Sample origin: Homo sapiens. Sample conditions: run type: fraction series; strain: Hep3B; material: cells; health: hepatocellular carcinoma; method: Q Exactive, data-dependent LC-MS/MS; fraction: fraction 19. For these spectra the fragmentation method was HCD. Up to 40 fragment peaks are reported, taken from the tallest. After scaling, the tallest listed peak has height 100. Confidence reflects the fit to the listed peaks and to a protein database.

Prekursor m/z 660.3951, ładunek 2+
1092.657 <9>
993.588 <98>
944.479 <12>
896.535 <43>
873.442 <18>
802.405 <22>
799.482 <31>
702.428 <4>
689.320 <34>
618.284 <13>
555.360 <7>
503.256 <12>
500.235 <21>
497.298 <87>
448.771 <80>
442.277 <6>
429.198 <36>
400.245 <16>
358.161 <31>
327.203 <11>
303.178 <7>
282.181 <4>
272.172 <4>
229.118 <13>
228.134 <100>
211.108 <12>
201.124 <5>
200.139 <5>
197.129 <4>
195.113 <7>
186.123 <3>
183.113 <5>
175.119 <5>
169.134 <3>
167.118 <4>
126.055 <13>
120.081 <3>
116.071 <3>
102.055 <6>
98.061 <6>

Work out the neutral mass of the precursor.
1318.776 Da, i.e. (m/z − 1.00728) × 2.

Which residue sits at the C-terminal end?
Arginine (R).

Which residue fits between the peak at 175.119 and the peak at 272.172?
The gap amounts to 97.053; the matching residue is proline (P) at residue mass 97.053.

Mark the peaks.
175.12 → y1 +R
272.17 → y2 +P
442.28 → y4 +GL
555.36 → y5 +L
702.43 → y6 +F
799.48 → y7 +P
400.25 → y7^2
896.54 → y8 +P
448.77 → y8^2
993.59 → y9 +P
497.30 → y9^2
1092.66 → y10 +V
228.13 → b2 +IN
327.20 → b3 +V
211.11 → b2-NH3
200.14 → a2
167.12 → internal-PP-CO
169.13 → internal-VP-CO
195.11 → internal-PP
197.13 → internal-VP
120.08 → immonium F

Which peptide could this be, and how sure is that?
INVPPPFLGLPR [99%]

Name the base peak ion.
That peak, m/z 228.134, is b2: the first 2 residues (IN), charge 1+.

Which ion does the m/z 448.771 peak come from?
Peak at m/z 448.771, assigned y8^2: the last 8 residues (PPFLGLPR), charge 2+.